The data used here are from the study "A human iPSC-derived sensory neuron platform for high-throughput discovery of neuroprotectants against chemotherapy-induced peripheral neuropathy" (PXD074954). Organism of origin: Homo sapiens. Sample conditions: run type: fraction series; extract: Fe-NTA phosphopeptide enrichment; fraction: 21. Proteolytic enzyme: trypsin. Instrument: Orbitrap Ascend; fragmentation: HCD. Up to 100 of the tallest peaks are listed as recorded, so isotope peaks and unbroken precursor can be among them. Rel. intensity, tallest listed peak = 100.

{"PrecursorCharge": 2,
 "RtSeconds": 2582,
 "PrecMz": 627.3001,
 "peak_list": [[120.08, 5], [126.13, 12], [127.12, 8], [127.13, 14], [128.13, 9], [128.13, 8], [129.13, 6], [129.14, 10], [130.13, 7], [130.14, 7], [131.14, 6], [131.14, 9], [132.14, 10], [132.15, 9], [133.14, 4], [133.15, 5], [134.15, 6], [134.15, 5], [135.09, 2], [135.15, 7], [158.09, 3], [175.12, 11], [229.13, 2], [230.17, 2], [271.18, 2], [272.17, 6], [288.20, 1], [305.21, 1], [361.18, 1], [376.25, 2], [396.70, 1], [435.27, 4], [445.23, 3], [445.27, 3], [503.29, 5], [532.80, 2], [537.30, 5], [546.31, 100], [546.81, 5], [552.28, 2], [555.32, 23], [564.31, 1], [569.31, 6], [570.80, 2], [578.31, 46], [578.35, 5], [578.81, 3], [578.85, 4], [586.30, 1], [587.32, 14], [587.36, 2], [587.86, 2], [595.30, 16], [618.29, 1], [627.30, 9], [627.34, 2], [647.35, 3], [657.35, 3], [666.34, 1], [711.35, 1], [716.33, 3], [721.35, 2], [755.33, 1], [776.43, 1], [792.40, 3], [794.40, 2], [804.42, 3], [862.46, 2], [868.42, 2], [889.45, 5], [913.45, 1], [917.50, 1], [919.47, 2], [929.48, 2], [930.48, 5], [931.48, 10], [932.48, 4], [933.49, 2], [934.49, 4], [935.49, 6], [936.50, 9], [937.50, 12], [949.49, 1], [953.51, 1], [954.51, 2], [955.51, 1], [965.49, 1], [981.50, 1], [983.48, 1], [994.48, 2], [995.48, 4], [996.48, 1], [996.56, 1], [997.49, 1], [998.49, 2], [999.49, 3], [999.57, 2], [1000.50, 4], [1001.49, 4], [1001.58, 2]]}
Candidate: (+304.21)-AS(+79.97)M(+15.99)EFLR
Estimated probability: 0.99
Modified residues: a TMTpro tag on the N-terminus, phosphorylation on S2 and oxidation on M3
Elemental formula: C45[13C]7H86N11[15N]2O18PS
Protein match: Potassium voltage-gated channel subfamily KQT member 2 (KCNQ2, O43526)
Protein positions: 761-767
Organism: Homo sapiens
Peaks accounted for:
m/z 175.12: y1
m/z 288.20: y2
m/z 435.27: y3
m/z 564.31: y4
m/z 711.35: y5
m/z 376.25: b1
m/z 158.09: y1-NH3
m/z 271.18: y2-NH3
m/z 647.35: y5-CH4SO
m/z 445.27: b2-H3PO4
m/z 721.35: b4-H3PO4
m/z 755.33: b4-CH4SO
m/z 868.42: b5-H3PO4
m/z 981.50: b6-H3PO4
m/z 578.31: precursor-H3PO4++
m/z 595.30: precursor-CH4SO++
m/z 618.29: precursor-H2O++
m/z 627.30: precursor++
m/z 120.08: imm(F)
m/z 305.21: tag ion
m/z 126.13: reporter
m/z 127.12: reporter
m/z 127.13: reporter
m/z 128.13: reporter
m/z 128.13: reporter
m/z 129.13: reporter
m/z 129.14: reporter
m/z 130.13: reporter
m/z 130.14: reporter
m/z 131.14: reporter
m/z 131.14: reporter
m/z 132.14: reporter
m/z 132.15: reporter
m/z 133.14: reporter
m/z 133.15: reporter
m/z 134.15: reporter
m/z 134.15: reporter
m/z 135.15: reporter
m/z 578.81: precursor-H3PO4++ 13C